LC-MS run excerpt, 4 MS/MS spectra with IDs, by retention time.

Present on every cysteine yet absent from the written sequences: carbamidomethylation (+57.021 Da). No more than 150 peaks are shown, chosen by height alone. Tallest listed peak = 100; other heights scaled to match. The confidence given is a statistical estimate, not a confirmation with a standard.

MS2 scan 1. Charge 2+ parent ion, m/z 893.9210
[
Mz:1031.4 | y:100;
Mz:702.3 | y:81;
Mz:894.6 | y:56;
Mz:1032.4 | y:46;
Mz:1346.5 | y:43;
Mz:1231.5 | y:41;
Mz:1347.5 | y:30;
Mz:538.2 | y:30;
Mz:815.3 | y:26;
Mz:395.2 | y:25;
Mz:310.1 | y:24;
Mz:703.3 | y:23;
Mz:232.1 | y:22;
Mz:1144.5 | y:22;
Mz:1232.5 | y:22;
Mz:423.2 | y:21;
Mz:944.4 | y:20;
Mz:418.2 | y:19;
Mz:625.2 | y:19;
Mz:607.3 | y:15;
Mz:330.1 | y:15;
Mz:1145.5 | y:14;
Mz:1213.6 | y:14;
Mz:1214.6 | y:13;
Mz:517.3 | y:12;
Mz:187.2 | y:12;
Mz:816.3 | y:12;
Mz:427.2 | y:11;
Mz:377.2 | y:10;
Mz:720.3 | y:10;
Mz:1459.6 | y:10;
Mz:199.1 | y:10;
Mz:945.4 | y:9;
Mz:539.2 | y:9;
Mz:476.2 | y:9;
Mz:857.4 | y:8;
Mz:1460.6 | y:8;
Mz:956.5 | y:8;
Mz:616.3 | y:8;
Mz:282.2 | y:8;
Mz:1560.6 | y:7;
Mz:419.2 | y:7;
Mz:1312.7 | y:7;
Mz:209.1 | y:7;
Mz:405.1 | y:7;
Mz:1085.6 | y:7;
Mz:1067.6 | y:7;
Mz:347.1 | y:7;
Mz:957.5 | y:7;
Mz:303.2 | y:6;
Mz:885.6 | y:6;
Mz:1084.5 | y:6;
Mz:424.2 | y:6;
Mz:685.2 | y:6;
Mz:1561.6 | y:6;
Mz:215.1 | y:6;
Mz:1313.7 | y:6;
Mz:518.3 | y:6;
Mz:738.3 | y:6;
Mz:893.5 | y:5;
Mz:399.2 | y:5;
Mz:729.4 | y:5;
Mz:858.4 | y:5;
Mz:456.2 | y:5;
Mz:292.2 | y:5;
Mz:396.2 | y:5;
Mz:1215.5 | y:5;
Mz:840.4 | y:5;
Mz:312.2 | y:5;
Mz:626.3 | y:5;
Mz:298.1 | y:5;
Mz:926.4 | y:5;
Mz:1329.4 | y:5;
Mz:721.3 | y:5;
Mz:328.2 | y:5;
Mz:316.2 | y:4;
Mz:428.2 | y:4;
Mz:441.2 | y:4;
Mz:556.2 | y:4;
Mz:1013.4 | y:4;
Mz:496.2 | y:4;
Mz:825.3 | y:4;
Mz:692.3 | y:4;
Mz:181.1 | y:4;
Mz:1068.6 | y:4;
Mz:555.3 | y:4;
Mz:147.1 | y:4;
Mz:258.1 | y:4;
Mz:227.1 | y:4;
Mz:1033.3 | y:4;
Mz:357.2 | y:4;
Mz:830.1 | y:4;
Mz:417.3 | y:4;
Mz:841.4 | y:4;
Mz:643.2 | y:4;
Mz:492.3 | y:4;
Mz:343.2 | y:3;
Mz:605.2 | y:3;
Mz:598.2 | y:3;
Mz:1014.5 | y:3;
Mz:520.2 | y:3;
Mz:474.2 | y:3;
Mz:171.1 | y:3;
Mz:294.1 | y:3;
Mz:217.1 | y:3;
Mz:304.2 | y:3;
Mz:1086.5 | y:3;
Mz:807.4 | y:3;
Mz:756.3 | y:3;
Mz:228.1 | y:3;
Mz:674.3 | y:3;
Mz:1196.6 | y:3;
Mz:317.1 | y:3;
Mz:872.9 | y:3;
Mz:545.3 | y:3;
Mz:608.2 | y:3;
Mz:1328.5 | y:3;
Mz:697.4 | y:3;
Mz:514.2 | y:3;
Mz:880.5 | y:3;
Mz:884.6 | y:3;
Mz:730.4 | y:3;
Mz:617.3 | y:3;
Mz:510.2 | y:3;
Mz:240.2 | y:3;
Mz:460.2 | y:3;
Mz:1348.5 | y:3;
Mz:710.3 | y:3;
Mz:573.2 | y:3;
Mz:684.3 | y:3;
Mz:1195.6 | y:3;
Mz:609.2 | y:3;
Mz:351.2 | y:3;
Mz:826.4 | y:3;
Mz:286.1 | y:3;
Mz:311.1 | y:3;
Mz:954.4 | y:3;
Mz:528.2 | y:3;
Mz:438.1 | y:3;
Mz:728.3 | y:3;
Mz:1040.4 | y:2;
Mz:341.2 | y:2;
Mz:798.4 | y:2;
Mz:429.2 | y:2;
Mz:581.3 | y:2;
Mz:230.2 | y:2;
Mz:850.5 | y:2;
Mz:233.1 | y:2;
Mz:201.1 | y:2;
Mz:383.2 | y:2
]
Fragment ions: 232.1 y2; 347.1 y3; 476.2 y4; 605.2 y5; 702.3 y6; 815.3 y7; 944.4 y8; 1031.4 y9; 1144.5 y10; 1231.5 y11; 1346.5 y12; 1459.6 y13; 1560.6 y14; 227.1 b2; 328.2 b3; 441.2 b4; 556.2 b5; 643.2 b6; 756.3 b7; 1085.6 b10; 215.1 y2-NH3; 330.1 y3-NH3; 684.3 y6-H2O; 685.2 y6-NH3; 926.4 y8-H2O; 1013.4 y9-H2O; 607.3 y11-H2O²⁺; 209.1 b2-H2O; 310.1 b3-H2O; 423.2 b4-H2O; 538.2 b5-H2O; 625.2 b6-H2O; 738.3 b7-H2O; 825.3 b8-H2O; 954.4 b9-H2O; 199.1 a2; 528.2 a5; 728.3 a7; 539.2 b5-H2O isotope; 626.3 b6-H2O isotope; 703.3 y6 isotope; 816.3 y7 isotope; 826.4 b8-H2O isotope; 945.4 y8 isotope; 1032.4 y9 isotope; 1086.5 b10 isotope; 1145.5 y10 isotope; 1232.5 y11 isotope; 1347.5 y12 isotope; 1460.6 y13 isotope; 1561.6 y14 isotope
Candidates, best first:
- EPTLDSISELPEEDGR (0.99)
Formula: C74H119N19O32
Mass error: +0.3 ppm
Cleavages seen: 13 of 15
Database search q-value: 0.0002

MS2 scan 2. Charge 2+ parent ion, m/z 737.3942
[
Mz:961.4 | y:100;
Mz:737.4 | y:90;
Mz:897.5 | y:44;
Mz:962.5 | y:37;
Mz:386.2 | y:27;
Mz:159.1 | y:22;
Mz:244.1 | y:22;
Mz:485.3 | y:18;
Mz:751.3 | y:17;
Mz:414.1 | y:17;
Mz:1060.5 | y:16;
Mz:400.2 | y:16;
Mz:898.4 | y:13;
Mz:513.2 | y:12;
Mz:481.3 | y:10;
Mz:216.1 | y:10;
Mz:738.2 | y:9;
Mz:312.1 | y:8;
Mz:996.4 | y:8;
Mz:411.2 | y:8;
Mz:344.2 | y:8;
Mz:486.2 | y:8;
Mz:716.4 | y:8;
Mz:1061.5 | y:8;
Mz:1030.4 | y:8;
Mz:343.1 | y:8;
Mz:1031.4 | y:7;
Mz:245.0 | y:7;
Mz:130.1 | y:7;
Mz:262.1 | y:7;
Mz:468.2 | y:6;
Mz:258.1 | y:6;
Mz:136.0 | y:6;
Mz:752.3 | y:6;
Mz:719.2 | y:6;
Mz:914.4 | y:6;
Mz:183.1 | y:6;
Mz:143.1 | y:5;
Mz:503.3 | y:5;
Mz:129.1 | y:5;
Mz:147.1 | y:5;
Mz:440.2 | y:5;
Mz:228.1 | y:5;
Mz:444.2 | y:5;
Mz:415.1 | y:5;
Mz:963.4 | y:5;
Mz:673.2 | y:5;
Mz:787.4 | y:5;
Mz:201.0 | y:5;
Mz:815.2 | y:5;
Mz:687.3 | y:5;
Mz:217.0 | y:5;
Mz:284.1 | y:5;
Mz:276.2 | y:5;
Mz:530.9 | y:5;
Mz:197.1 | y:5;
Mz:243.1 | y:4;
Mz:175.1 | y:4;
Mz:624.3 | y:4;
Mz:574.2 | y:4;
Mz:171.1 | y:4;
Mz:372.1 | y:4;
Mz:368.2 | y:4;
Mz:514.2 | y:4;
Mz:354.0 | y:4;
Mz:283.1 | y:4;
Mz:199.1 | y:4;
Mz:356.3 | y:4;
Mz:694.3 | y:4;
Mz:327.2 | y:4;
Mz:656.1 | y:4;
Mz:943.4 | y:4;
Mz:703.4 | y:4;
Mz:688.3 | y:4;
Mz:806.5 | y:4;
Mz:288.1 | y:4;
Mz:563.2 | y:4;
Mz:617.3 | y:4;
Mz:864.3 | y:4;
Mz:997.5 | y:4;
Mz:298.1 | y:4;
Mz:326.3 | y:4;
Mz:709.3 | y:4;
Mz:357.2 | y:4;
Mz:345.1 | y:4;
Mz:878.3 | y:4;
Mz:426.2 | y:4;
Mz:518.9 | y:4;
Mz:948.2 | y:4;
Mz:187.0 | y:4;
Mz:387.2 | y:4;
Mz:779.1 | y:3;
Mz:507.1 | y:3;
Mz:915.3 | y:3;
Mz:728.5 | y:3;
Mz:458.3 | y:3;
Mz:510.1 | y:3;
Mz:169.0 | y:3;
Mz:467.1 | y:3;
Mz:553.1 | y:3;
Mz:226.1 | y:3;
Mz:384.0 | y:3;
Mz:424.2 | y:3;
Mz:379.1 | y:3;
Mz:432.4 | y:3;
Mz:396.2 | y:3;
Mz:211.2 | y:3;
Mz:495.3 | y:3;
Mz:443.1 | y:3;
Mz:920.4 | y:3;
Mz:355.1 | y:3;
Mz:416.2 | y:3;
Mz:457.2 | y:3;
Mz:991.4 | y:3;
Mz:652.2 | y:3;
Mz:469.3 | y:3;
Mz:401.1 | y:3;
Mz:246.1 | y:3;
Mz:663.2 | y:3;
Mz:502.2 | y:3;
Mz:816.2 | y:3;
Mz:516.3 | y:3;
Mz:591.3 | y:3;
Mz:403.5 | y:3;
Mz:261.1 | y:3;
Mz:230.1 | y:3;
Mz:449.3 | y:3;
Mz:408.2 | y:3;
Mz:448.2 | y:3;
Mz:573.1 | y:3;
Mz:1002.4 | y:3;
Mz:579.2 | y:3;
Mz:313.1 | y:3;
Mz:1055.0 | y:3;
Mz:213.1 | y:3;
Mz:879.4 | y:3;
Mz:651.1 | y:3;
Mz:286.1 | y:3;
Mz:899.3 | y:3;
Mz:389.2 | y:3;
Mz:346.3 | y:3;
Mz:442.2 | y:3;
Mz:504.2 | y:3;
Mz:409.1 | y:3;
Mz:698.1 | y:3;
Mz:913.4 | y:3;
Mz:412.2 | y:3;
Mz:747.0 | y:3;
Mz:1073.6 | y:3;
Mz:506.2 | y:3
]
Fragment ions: 147.1 y1; 694.3 y6; 751.3 y7; 961.4 y9; 481.3 y9²⁺; 1060.5 y10; 171.1 b2; 414.1 b4; 513.2 b5; 130.1 y1-NH3; 396.2 b4-H2O; 495.3 b5-H2O; 996.4 b10-H2O; 143.1 a2; 386.2 a4; 485.3 a5; 159.1 imm(W); 415.1 b4 isotope; 514.2 b5 isotope; 752.3 y7 isotope; 962.5 y9 isotope; 997.5 b10-H2O isotope; 1061.5 y10 isotope
Candidates, best first:
- GIGWVPIGSM(+15.99)DVVK (0.99)
Formula: C67H108N16O19S
Mass error: +2.8 ppm
Cleavages seen: 6 of 13
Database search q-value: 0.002

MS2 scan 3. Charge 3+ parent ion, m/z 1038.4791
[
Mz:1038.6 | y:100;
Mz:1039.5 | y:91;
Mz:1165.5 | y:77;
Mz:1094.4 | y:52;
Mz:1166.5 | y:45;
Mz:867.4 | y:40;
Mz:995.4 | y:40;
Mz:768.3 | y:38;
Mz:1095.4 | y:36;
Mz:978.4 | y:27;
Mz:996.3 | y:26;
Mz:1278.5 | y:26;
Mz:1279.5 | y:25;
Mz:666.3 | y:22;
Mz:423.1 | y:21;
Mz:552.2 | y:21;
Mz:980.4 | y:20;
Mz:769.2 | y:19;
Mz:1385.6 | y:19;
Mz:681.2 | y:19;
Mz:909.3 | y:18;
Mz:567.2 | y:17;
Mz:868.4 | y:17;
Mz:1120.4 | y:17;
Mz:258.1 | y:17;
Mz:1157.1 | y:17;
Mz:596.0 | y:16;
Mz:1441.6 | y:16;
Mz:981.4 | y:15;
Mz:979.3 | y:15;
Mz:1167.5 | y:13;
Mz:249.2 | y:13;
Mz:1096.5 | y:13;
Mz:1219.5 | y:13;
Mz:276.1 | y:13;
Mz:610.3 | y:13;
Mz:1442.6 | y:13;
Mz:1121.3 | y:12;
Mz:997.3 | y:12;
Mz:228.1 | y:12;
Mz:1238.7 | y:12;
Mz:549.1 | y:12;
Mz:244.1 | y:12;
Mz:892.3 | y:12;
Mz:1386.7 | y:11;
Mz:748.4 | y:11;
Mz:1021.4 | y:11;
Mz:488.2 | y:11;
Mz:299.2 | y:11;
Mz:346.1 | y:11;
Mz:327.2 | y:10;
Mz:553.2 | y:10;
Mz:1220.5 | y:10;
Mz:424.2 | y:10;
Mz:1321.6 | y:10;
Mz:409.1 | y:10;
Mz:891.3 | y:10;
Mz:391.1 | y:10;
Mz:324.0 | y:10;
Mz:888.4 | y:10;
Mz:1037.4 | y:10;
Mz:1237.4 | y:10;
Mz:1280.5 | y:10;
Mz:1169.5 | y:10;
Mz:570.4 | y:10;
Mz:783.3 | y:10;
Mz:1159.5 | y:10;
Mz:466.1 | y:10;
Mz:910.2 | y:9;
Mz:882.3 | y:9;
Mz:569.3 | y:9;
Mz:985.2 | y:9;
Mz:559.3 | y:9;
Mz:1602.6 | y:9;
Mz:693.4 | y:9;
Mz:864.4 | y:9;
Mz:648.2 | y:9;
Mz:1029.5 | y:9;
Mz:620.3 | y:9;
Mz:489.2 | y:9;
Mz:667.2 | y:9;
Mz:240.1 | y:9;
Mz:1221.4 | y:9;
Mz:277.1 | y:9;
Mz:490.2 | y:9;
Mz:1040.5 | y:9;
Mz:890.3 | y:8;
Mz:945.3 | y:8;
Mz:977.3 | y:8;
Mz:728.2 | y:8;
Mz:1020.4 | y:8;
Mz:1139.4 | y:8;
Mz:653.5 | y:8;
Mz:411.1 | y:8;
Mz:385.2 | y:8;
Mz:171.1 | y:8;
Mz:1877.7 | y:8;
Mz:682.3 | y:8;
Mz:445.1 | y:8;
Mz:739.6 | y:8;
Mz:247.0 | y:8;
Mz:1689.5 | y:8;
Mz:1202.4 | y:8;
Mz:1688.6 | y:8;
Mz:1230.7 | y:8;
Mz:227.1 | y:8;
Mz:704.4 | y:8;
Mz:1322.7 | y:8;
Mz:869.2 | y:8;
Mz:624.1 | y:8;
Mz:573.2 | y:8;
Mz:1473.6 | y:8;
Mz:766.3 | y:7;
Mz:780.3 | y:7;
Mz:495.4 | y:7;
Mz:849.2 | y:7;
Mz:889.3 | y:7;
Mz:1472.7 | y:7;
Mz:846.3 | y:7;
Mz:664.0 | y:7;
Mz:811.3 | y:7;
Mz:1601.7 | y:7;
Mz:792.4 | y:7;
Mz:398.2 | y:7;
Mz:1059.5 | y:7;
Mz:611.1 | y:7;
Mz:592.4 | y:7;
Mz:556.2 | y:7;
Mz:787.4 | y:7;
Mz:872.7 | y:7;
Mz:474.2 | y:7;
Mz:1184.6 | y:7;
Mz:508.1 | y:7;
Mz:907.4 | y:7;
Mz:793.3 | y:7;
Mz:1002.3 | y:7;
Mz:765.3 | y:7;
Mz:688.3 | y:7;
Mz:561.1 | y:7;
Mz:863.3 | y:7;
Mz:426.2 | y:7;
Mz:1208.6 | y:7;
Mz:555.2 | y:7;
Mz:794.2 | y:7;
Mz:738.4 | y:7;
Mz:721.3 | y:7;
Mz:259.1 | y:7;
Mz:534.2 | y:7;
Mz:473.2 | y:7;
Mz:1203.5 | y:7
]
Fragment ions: 276.1 y2; 423.1 y3; 552.2 y4; 681.2 y5; 768.3 y6; 867.4 y7; 995.4 y8; 1094.4 y9; 1165.5 y10; 1278.5 y11; 1441.6 y12; 1601.7 y13; 409.1 b3; 567.2 b5; 666.3 b6; 780.3 b7; 909.3 b8; 980.4 b9; 1237.4 b12; 258.1 y2-H2O; 534.2 y4-H2O; 978.4 y8-NH3; 391.1 b3-H2O; 549.1 b5-H2O; 648.2 b6-H2O; 891.3 b8-H2O; 1020.4 b10-NH3; 1120.4 b11-H2O; 1219.5 b12-H2O; 553.2 y4 isotope; 667.2 b6 isotope; 682.3 y5 isotope; 769.2 y6 isotope; 868.4 y7 isotope; 910.2 b8 isotope; 979.3 y8-NH3 isotope; 981.4 b9 isotope; 996.3 y8 isotope; 1095.4 y9 isotope; 1121.3 b11-H2O isotope; 1166.5 y10 isotope; 1279.5 y11 isotope; 1442.6 y12 isotope
Candidates, best first:
- FTCSAVNEAGTVSTSCYLAVQVSEEFEK (0.99)
Formula: C133H205N33O49S2
Mass error: +4.8 ppm
Cleavages seen: 19 of 27
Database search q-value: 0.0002

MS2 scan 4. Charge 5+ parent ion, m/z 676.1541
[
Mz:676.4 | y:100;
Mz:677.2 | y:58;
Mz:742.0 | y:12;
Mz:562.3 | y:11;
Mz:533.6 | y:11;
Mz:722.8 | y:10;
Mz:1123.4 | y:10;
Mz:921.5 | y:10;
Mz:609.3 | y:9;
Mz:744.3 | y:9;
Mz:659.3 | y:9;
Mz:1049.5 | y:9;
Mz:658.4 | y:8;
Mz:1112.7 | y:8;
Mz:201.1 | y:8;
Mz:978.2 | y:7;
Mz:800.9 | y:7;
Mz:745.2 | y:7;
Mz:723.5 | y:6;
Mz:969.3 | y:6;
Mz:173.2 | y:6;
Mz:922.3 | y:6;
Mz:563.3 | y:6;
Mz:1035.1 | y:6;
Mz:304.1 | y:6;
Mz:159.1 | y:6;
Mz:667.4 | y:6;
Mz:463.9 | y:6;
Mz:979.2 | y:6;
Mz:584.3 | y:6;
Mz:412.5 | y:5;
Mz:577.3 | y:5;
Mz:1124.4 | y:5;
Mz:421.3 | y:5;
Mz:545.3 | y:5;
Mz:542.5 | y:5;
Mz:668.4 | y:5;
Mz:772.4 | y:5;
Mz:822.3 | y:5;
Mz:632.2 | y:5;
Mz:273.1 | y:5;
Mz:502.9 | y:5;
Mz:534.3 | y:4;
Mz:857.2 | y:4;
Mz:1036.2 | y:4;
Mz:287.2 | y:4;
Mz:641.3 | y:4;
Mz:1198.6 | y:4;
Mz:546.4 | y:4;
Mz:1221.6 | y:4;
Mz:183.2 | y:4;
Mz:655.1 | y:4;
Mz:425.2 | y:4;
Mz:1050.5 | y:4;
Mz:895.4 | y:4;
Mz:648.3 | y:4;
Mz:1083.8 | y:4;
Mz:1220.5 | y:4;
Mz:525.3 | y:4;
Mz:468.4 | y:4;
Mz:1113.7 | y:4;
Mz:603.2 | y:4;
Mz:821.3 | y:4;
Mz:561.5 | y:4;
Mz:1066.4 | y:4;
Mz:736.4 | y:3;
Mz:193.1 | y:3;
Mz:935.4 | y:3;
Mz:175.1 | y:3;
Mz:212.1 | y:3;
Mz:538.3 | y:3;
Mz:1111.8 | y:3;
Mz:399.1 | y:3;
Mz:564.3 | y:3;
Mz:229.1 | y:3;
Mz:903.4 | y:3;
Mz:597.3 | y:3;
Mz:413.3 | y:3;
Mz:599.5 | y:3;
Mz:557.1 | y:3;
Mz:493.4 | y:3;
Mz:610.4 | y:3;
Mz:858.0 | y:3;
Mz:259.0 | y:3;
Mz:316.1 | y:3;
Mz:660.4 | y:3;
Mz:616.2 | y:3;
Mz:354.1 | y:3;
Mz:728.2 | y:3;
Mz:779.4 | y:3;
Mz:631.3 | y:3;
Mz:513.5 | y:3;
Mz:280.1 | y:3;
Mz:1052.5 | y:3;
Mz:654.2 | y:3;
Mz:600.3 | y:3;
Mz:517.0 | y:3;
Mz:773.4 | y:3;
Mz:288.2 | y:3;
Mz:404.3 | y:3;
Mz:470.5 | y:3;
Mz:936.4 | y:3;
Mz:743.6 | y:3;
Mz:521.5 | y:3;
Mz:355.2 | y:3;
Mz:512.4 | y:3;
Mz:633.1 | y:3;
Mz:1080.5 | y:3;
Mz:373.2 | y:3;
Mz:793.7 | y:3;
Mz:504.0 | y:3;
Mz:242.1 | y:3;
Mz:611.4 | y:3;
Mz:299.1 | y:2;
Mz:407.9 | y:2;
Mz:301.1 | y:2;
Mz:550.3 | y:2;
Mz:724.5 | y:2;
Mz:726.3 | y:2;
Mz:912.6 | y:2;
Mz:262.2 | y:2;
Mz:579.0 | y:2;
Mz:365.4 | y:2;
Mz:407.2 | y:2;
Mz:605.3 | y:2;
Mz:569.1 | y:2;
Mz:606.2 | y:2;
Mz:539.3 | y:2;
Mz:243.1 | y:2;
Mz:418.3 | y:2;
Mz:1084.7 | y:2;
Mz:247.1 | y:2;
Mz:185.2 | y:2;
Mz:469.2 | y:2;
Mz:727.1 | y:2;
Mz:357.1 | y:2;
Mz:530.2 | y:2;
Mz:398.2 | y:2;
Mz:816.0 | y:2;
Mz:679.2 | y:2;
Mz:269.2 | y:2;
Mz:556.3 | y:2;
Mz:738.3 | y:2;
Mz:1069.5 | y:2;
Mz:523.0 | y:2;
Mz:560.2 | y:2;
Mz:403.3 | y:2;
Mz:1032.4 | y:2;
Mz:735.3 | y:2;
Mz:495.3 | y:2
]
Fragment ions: 175.1 y1; 425.2 y3; 538.3 y4; 609.3 y5; 772.4 y6; 935.4 y7; 1220.5 y10; 857.2 y14²⁺; 978.2 y16²⁺; 1035.1 y17²⁺; 1083.8 y18²⁺; 742.0 y19³⁺; 316.1 b2; 280.1 b4²⁺; 616.2 b5; 744.3 b6; 421.3 b7²⁺; 655.1 b12²⁺; 1221.6 b22²⁺; 726.3 b6-H2O; 921.5 y15²⁺ or y24³⁺; 159.1 imm(W); 610.4 y5 isotope; 773.4 y6 isotope
Candidates, best first:
- WEKDGQPLSLGPNIEIIHEGLDYYALHIR (0.99)
Formula: C155H234N40O45
Mass error: +2.6 ppm
Cleavages seen: 17 of 28
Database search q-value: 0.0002

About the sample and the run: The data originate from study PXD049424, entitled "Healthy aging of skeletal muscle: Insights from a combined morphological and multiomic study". The sample was sourced from Homo sapiens. Cryosections lysed in SDS buffer with sonication, reduced (TCEP), alkylated (IAA), S-Trap trypsin digestion; nano-LC C18 120 min gradient, DIA acquisition on Orbitrap with iRT standards; MaxQuant library-based LFQ. The sample: material: skeletal muscle biopsy; clinical group: healthy (no neuromuscular disorder); extract: whole tissue protein lysate, tryptic digest. Proteins were digested with trypsin. Instrument: Orbitrap Fusion Lumos; fragmentation: HCD. Expect fragment mass errors of up to 0.5 m/z.